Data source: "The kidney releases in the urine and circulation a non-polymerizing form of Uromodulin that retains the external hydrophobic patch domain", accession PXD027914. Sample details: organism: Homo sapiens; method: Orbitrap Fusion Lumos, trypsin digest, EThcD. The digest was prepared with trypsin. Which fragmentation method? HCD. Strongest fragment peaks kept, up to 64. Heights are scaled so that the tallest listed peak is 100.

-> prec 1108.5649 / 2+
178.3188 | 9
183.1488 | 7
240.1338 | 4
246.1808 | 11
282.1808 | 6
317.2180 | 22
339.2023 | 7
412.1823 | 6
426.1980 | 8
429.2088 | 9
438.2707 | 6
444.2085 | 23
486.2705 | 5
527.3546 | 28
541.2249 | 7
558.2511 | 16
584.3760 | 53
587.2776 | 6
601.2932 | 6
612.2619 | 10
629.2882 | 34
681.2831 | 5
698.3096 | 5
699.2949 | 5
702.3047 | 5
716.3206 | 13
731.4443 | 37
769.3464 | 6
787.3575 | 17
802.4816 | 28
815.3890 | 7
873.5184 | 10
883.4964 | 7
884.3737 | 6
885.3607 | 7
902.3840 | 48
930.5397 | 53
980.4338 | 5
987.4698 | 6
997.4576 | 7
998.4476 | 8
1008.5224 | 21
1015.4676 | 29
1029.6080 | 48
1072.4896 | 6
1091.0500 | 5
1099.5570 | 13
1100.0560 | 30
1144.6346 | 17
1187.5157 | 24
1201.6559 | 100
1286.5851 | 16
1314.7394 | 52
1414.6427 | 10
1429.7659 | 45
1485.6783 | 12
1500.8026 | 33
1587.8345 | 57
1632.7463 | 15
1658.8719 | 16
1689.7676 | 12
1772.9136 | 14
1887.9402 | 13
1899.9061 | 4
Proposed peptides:
- AEKDNASADIGDVGAAFGPIAVK [very high, 99%]
Elemental formula: C96H154N26O34 | Monoisotopic mass: 2215.1121 Da | Error: +1.4 ppm | Share of listed intensity explained: 93% | Cleavages seen: 19 of 22 | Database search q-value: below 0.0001 | Neutral mass: 2215.115 Da | Order not fixed by the main ion series: A1-E2, P19-I20, V22-K23
Marked peaks:
178.3188 | 9 none
183.1488 | 7 none
240.1338 | 4 none
246.1808 | 11 y2
282.1808 | 6 internal PIA
317.2180 | 22 y3
339.2023 | 7 internal GPIA
412.1823 | 6 none
426.1980 | 8 b4-18
429.2088 | 9 internal KDNA
438.2707 | 6 none
444.2085 | 23 b4
486.2705 | 5 none
527.3546 | 28 y5
541.2249 | 7 b5-17
558.2511 | 16 b5
584.3760 | 53 y6
587.2776 | 6 none
601.2932 | 6 a6
612.2619 | 10 b6-17
629.2882 | 34 b6
681.2831 | 5 none
698.3096 | 5 b7-18
699.2949 | 5 b7-17
702.3047 | 5 none
716.3206 | 13 b7
731.4443 | 37 y7
769.3464 | 6 b8-18
787.3575 | 17 b8
802.4816 | 28 y8
815.3890 | 7 none
873.5184 | 10 y9
883.4964 | 7 none
884.3737 | 6 b9-18
885.3607 | 7 b9-17
902.3840 | 48 b9
930.5397 | 53 y10
980.4338 | 5 none
987.4698 | 6 a10
997.4576 | 7 b10-18
998.4476 | 8 b10-17
1008.5224 | 21 y21^2
1015.4676 | 29 b10
1029.6080 | 48 y11
1072.4896 | 6 b11
1091.0500 | 5 none
1099.5570 | 13 precursor-18^2
1100.0560 | 30 precursor-17^2
1144.6346 | 17 y12
1187.5157 | 24 b12
1201.6559 | 100 y13
1286.5851 | 16 b13
1314.7394 | 52 y14
1414.6427 | 10 b15
1429.7659 | 45 y15
1485.6783 | 12 b16
1500.8026 | 33 y16
1587.8345 | 57 y17
1632.7463 | 15 b17
1658.8719 | 16 y18
1689.7676 | 12 b18
1772.9136 | 14 y19
1887.9402 | 13 y20
1899.9061 | 4 b20